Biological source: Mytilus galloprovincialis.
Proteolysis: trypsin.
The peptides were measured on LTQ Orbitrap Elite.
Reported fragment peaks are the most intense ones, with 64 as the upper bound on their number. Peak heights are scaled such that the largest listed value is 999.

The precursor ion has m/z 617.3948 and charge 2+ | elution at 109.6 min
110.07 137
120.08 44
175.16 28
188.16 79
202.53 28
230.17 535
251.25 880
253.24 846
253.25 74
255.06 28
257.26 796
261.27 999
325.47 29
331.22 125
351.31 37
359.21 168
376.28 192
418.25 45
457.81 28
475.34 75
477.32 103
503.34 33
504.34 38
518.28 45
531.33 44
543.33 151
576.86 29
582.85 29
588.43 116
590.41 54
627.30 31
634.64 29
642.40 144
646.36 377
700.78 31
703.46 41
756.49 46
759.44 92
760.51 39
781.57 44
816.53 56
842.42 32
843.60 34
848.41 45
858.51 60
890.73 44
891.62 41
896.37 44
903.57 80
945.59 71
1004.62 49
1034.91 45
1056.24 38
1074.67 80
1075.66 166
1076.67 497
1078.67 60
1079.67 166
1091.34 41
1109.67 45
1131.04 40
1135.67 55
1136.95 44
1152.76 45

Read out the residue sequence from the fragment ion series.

The precursor ion at m/z 617.3948 carries charge 2+, so its neutral mass is 1232.775 Da.

Stepping through the y ions from the C-terminus, beginning from water plus a proton (19.018):
y1 376.28: +357.26 = K(+229.16)
y2 475.34: +99.06 = V
y3 588.43: +113.09 = L/I
y4 703.46: +115.03 = D
y5 816.53: +113.07 = L/I
y6 903.57: +87.04 = S
Spacing between the final y ion and MH+: 330.21 = T with the terminal +229.16

b series, N-terminal residue first, counted from a proton (1.007):
b1 331.22: +330.21 = T with the terminal +229.16
b2 418.25: +87.03 = S
b3 531.33: +113.08 = L/I
b4 646.36: +115.03 = D
b5 759.44: +113.08 = L/I
b6 858.51: +99.07 = V
MH+ less water exceeds the last b ion by 357.26, corresponding to K(+229.16)

Match = [+229.1629]-TSLDIVK[+229.1629], mass (calc.) = 1232.775 Da. Note that the steps do not separate L from I.

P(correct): 99%
Assigned peaks:
230.17  cleaved tag
331.22  b1
376.28  y1
418.25  b2
475.34  y2
503.34  a3
531.33  b3
588.43  y3
646.36  b4
703.46  y4
759.44  b5
816.53  y5
858.51  b6
903.57  y6